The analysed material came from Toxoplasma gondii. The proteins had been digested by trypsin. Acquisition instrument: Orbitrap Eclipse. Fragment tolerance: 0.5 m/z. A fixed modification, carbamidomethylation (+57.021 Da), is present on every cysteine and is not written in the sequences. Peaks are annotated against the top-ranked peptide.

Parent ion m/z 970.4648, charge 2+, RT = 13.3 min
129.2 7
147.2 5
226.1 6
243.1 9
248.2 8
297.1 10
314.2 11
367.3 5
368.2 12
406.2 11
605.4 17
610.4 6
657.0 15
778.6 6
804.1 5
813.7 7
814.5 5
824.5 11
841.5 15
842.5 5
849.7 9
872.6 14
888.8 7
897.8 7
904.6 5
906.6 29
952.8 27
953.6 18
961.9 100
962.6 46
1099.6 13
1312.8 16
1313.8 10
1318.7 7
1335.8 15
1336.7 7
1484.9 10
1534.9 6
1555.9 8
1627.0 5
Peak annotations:
961.9  p-H2O^2+
906.6  y19^2+
605.4  y6
1312.8  y13
657.0  y13^2+
1335.8  b14
841.5  b9
1099.6  y11
368.2  b4-NH3
824.5  b9-NH3
406.2  y4
314.2  b3
1484.9  y15
1313.8  y13 iso1
297.1  b3-NH3
849.7  y18^2+
243.1  b2
1555.9  y16
248.2  y2
1318.7  b14-NH3
1336.7  b14 iso1
129.2  y1-H2O
226.1  b2-NH3
610.4  b7-H2O
1534.9  b16
778.6  y16^2+
1627.0  y17
367.3  b4-H2O
147.2  y1
842.5  b9 iso1
Best hit: QNAAAGDGRPGPQDAQGTTK, firm
PTMs: none
Calculated monoisotopic mass: 1938.9144 Da
Backbone bonds with an ion: 11 of 19
From protein: Helicase associated domain (Ha2) protein (TGME49_318440, A0A125YMN8)
Neutral mass: 1938.915 Da
Residues the ladder does not order: G6-D7, G8-R9, P10-D14, A15-Q16, G17-T18